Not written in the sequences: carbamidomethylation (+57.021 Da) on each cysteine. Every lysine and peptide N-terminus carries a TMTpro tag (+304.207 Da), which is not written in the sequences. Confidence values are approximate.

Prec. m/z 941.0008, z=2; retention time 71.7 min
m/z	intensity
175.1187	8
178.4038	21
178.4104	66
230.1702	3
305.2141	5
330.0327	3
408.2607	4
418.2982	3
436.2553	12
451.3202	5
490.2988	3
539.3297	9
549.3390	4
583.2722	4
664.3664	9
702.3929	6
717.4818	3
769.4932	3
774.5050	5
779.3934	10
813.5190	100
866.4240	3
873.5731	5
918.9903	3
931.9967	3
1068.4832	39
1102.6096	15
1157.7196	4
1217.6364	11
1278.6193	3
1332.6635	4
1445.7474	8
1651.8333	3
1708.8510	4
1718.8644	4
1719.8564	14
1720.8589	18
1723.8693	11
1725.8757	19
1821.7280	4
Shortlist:
1. MLDDSSDPILTTIR 0.99
Modified residues: only the fixed ones
Molecular formula: C74[13C]7H138N18[15N]2O28S
Monoisotopic mass: 1879.9886 Da
Error: -0.8 ppm
Backbone bonds with an ion: 9 of 13
From protein: Glycogen [starch] synthase, muscle (GYS1, P13807)
Location: 448-461
Peptide ends: one end was not made by the enzyme
Stretches of unproven order: S6-D7, P8-I9, T11-I13
Identified fragments:
y1	175.1187
whole tag	305.2141
a1	408.2607
b1	436.2553
y4	490.2988
b2	549.3390
b3	664.3664
b4	779.3934
y7	813.5190
b5	866.4240
prec-H2O++	931.9967
b7	1068.4832
y10	1102.6096
y11	1217.6364
b9	1278.6193
y12	1332.6635
y13	1445.7474

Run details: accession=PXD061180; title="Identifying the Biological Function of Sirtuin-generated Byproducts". This sample is of Homo sapiens origin. Sample conditions: strain: HCT116; material: cell lysate; extract: soluble fraction after 48-58 °C heat gradient; multiplexed treatments: water control, O-acetyl-ADP-ribose, ADP-ribose, nicotinamide, NAD, AMP (1 mM each). Protease for the digest: trypsin. Acquired on Orbitrap Fusion Lumos with HCD.